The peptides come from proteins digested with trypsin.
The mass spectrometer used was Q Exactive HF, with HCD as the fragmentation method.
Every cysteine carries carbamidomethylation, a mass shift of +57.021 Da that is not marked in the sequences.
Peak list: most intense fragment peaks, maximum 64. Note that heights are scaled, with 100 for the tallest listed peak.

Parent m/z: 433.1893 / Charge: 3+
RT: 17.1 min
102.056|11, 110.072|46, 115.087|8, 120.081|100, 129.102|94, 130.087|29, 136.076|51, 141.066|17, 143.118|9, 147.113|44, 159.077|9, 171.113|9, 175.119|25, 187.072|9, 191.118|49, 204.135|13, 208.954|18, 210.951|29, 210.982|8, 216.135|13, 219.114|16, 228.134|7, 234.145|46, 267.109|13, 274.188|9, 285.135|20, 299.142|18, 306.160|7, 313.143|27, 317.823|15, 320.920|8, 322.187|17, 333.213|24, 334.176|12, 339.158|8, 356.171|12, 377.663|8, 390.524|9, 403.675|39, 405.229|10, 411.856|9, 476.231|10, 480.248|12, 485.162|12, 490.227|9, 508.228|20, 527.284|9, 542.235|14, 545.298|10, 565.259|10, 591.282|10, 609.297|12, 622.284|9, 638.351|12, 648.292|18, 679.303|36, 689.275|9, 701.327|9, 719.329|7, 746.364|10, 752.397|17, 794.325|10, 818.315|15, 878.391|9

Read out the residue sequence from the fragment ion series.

The neutral mass of the precursor (m/z 433.1893, 3+) is 1296.546 Da.

y ions in order from the C-terminus, measured from water plus a proton (19.018):
y1 147.113: +128.095 = K
y2 234.145: +87.032 = S
y3 333.213: +99.068 = V
y4 480.248: +147.035 = M(+15.99)
y5 609.297: +129.049 = E
Remaining mass between the last y ion and MH+: 688.26 = a gap, left open

b-ion ladder, read starting at the N-terminus, from a single proton (1.007):
b2 219.114: +218.107 = a gap (could be A + F, in either order)
b3 356.171: +137.057 = H
b(n) 542.235: +186.064 = a gap (could be W, or A + D, or E + G, in either order)
b(n) 689.275: +147.040 = M(+15.99)
b(n) 818.315: +129.040 = E

Reading, N- to C-terminus: (218.107 Da)H(186.064 Da)M[+15.9949]EM[+15.9949]VSK (unresolved stretches are given as masses).

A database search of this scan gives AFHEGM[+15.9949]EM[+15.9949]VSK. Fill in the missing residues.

AF accounts for the 218.107 gap (calc. 218.106).
EG accounts for the 186.064 gap (calc. 186.064).
Total: 1296.548 Da calculated, 1296.546 Da from the precursor.

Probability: 99%
Ion assignments: 102.06 = Imm-E | 110.07 = Imm-H | 120.08 = Imm-F | 129.10 = y1-H2O | 130.09 = y1-NH3 | 147.11 = y1 | 191.12 = a2 | 216.14 = y2-H2O | 219.11 = b2 | 234.15 = y2 | 333.21 = y3 | 356.17 = b3 | 411.86 = prec-CH4SO+++ | 480.25 = y4 | 542.24 = b5 | 545.30 = y5-CH4SO | 591.28 = y5-H2O | 609.30 = y5 | 689.28 = b6 | 818.32 = b7 | 878.39 = y8-CH4SO